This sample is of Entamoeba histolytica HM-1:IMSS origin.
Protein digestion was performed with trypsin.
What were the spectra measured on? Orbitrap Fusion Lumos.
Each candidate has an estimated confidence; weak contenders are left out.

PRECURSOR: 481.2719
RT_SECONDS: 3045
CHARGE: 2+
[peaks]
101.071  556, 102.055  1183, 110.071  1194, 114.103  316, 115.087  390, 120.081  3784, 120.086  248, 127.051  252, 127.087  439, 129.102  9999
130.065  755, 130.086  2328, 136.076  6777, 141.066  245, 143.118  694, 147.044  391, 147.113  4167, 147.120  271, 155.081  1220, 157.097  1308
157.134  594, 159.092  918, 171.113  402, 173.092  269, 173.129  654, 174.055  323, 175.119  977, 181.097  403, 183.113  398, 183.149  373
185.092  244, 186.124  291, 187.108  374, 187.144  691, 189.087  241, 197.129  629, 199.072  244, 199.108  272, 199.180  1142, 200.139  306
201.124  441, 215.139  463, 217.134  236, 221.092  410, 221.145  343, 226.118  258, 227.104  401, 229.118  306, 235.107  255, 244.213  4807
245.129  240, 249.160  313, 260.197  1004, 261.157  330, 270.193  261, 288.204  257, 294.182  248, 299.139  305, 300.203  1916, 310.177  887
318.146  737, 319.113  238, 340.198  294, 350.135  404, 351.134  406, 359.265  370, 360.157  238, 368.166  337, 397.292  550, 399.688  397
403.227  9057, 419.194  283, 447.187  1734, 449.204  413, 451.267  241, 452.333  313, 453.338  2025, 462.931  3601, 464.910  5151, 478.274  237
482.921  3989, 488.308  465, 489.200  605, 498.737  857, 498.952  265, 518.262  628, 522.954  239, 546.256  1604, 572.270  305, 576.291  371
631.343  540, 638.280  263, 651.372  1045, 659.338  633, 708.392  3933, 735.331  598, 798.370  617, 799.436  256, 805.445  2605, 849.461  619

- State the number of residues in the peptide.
  It contains 9 residues.

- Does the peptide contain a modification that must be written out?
  None.

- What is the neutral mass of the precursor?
  It is 960.529 Da, since (m/z − 1.00728) × 2 gives that value.

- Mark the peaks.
  y1 +K (147.113), y2 +L (260.197), y3 +V (359.265), y4 +E (488.308), y5 +Y (651.372), y6 +G (708.392), y7 +P (805.445), y7 2+ (403.227), b2 +GV (157.097), y1-NH3 (130.086), a2 (129.102), int. PG-CO (127.087), int. PG (155.081), int. VP (197.129), int. EV-CO (201.124), int. GY (221.092), int. EV (229.118), int. PGY (318.146), int. GYE (350.135), int. PGYE (447.187), int. GYEV (449.204), int. PGYEV (546.256), int. PGYEVL (659.338), immonium E (102.055), immonium Y (136.076)

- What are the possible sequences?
  GVPGYEVLK [99%]

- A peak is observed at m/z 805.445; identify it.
  The identity of the m/z 805.445 peak is y7: the last 7 residues (PGYEVLK), charge 1+.

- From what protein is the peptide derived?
  Long-chain-fatty-acid--CoA ligase, putative (EHI_153720, C4LSF2), residues 603 to 611.